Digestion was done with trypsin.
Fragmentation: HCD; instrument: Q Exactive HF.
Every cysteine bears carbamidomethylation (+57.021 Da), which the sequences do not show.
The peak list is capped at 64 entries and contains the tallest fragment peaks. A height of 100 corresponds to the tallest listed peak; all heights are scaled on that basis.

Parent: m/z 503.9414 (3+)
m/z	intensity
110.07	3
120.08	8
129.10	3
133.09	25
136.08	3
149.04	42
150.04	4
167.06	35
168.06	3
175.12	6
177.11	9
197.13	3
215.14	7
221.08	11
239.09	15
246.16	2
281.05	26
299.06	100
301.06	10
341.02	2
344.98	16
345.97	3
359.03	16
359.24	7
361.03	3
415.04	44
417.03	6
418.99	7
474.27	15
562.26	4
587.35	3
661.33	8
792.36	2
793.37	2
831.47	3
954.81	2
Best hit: EIAEHVMLIDLAR, probability 0.90
Molecular formula: C66H112N18O20S
Matched intensity: 13%
Cleavages seen: 6 of 12
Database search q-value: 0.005
Observed mass: 1508.802 Da
Residues the ladder does not order: E1-V6, M7-L8
What each peak is: 474.27 -> y_4, 661.33 -> b_6-H2O, 359.24 -> y_3, 215.14 -> a_2, 175.12 -> y_1, 562.26 -> b_5-H2O, 587.35 -> y_5, 831.47 -> y_7, 110.07 -> immonium H, 793.37 -> b_7-H2O M+1, 792.36 -> b_7-H2O, 246.16 -> y_2